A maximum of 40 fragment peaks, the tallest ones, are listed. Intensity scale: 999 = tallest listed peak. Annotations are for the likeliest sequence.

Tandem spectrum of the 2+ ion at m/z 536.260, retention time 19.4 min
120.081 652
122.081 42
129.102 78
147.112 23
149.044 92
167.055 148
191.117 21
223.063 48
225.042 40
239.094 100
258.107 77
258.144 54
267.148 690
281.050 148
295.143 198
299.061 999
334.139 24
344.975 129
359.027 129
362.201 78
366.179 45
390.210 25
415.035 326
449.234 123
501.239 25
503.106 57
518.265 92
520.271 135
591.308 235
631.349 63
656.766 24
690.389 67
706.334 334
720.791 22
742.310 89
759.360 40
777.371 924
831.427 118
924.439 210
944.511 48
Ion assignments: y1 +K = 147.112 | y3 +SQ = 362.201 | y4 +S = 449.234 | y5 +A = 520.271 | y6 +A = 591.308 | y7 +D = 706.334 | y8 +A = 777.371 | y9 +F = 924.439 | b2 +FF = 295.143 | b3 +A = 366.179 | y1-H2O = 129.102 | y2-NH3 = 258.144 | y8-H2O = 759.360 | a2 = 267.148 | internal ADA = 258.107 | internal FAD = 334.139 | imm. F = 120.081
Possible sequences:
1. FFADAASSQK 0.99
Monoisotopic mass: 1070.5033 Da
Explained intensity: 58%
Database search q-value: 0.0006
Source protein: Hsp88-like protein (SS50377_12298, V6LTM7)
Location: 47-56
Protein's organism: Spironucleus salmonicida

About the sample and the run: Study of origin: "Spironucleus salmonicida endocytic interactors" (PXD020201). Species: Spironucleus salmonicida. The study looks at the endocytic system of Giardia lamblia and related metamonads, including clathrin heavy chain (CHC) and light chain across lineages. For Spironucleus salmonicida, HA-tagged CHC interactors were identified by native (non-cross-linked) co-immunoprecipitation, with co-IPs from non-transgenic wild-type parasites as controls. Sample details: extract: native anti-HA co-immunoprecipitation eluate. Proteolytic enzyme: trypsin. The measurements were made on Orbitrap Fusion Lumos.